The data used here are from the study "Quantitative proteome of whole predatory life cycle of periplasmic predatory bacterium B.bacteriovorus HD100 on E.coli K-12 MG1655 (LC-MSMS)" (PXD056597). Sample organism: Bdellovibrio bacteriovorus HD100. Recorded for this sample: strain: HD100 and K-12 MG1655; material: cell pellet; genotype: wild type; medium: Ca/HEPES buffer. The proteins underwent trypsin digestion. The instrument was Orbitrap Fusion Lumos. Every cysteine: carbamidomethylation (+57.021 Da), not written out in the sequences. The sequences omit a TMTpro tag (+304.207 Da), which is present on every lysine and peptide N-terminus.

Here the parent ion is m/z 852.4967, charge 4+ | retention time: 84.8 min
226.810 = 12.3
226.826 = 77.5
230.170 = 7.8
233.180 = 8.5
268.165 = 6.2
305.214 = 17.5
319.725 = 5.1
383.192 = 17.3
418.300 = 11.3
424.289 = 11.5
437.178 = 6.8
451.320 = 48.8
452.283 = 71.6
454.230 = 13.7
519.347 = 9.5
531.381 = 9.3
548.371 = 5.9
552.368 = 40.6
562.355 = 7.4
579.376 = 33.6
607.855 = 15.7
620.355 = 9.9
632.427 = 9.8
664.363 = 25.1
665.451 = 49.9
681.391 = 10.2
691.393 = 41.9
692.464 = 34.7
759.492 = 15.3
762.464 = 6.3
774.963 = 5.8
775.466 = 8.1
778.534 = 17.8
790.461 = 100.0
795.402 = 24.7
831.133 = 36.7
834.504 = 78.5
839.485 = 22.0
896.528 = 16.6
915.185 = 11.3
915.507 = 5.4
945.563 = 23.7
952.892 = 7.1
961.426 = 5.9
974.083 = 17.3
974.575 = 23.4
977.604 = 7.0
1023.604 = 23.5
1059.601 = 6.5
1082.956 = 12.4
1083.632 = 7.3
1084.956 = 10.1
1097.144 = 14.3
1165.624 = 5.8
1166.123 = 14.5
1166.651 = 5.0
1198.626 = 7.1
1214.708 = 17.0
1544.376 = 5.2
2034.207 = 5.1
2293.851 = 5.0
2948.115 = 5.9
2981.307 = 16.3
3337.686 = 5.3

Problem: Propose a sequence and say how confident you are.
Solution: LLLDQGKGDEIVGVFPSDHLITK
Conf.: near certain
Alternatives: none close

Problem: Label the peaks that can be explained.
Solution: 305.214 whole tag, 418.300 b1, 437.178 int. PSDH, 451.320 y1, 531.381 b2, 552.368 y2, 607.855 y8 2+, 620.355 y14 3+, 665.451 y3, 681.391 y9 2+, 759.492 b4, 774.963 b9 2+, 775.466 b9 2+ isotope, 778.534 y4, 839.485 b10 2+, 945.563 b12 2+, 974.083 b13 2+, 1023.604 b14 2+, 1097.144 b15 2+, 1214.708 y8

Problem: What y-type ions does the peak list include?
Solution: y1, y2, y3, y4, y8, y9 and y14.

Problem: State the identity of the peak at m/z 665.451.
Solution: Peak m/z 665.451 -> y3: the last 3 residues (ITK), charge 1+.

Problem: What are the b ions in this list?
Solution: b1, b2, b4, b9, b10, b12, b13, b14 and b15.

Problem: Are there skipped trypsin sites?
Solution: The number of missed sites is 1: after K7.